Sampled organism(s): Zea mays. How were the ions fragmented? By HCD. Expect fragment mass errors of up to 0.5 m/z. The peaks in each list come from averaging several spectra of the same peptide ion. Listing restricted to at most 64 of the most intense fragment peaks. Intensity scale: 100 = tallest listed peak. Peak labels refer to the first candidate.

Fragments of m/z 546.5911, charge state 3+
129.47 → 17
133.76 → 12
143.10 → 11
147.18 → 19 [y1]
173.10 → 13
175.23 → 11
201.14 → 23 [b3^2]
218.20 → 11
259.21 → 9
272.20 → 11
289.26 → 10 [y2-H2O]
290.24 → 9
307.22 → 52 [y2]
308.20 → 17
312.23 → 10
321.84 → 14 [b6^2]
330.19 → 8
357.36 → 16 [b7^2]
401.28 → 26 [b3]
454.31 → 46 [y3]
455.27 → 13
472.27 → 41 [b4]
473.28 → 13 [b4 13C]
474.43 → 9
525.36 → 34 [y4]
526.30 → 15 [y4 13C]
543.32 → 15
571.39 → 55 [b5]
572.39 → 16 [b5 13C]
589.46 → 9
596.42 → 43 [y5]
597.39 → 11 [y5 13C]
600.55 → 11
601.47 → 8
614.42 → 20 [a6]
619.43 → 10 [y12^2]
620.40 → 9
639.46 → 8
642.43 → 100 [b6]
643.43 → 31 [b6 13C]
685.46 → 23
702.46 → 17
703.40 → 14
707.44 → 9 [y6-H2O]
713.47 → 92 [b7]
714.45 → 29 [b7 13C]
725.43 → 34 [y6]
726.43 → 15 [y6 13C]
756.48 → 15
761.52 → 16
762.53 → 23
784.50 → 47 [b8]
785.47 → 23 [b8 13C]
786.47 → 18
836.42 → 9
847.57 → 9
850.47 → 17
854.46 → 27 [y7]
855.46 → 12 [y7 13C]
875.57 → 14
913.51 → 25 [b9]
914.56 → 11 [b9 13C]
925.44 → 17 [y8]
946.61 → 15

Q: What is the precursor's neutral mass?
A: Neutral mass: 1636.751 Da; formula: (m/z − 1.00728) × 3.

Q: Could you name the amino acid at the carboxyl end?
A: K (lysine).

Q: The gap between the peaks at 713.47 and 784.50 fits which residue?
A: They sit 71.03 apart, and that matches alanine (A) (residue mass 71.04).

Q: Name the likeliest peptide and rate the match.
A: REDAVAAAEEAAFC[Carbamidomethyl]K (confidence 0.99)

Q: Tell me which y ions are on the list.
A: y1, y2, y3, y4, y5, y6, y7, y8 and y12.

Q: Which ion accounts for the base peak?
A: That peak, m/z 642.43, is b6: the first 6 residues (REDAVA), charge 1+.

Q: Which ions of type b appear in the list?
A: b3, b4, b5, b6, b7, b8 and b9.

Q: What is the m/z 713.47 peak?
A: The ion observed at m/z 713.47 is b7. It represents the first 7 residues (REDAVAA), charge 1+.